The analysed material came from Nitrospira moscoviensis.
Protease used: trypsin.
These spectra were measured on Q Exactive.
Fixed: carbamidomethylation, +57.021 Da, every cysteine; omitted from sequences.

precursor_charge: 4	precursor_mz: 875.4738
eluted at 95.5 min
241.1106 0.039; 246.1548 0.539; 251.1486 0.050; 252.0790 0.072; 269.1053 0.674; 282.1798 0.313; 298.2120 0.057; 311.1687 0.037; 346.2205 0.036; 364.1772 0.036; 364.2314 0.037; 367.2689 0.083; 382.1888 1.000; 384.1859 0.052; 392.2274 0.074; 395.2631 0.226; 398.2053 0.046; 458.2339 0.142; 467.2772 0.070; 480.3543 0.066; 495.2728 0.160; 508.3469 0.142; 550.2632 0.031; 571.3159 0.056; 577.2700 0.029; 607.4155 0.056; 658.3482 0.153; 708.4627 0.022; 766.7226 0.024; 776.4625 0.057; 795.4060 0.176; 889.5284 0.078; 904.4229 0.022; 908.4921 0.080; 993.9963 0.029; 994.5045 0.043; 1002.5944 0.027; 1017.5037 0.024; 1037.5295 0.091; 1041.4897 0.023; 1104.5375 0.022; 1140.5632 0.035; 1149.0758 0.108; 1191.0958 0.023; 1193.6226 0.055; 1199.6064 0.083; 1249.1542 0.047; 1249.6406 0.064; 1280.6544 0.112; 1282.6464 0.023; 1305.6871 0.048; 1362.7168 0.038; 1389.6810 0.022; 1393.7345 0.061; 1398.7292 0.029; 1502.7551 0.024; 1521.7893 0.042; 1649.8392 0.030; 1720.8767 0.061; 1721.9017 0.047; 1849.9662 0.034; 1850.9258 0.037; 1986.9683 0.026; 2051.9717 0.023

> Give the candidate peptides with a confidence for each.
1. MHLIPLALLVTPNVHEAQQLSGVEIHSLPDAR [99%]

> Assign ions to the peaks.
b3 = 382.1888, b2 = 269.1053, y2 = 246.1548, PLA internal = 282.1798, IPLA internal = 395.2631, y7 = 795.4060, b4 = 495.2728, y6 = 658.3482, PLALL internal = 508.3469, y4 = 458.2339, y12 = 1280.6544, y21++ = 1149.0758, y9 = 1037.5295, y22++ = 1199.6064, y8 = 908.4921, b8 = 889.5284, a4 = 467.2772, y16 = 1720.8767, y13 = 1393.7345, LAL internal = 298.2120, y5 = 571.3159, PLALLV internal = 607.4155, y11 = 1193.6226, HL internal = 251.1486, y24++ = 1305.6871, y7++ = 398.2053, y18++ isotope = 994.5045, y14 = 1521.7893, a2 = 241.1106, PNV internal = 311.1687, HLI internal = 364.2314, b3-H2O = 364.1772, y21-NH3++ = 1140.5632, y15 = 1649.8392, PNVHE internal = 577.2700, y18++ = 993.9963, y18 = 1986.9683, y22-NH3++ = 1191.0958

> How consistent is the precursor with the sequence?
Against the calculated m/z of 875.4777, the error is -4.5 ppm.

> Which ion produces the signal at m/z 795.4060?
mz=795.4060; ion=y7; description=the last 7 residues (HSLPDAR), charge 1+

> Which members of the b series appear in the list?
b2, b3, b4 and b8.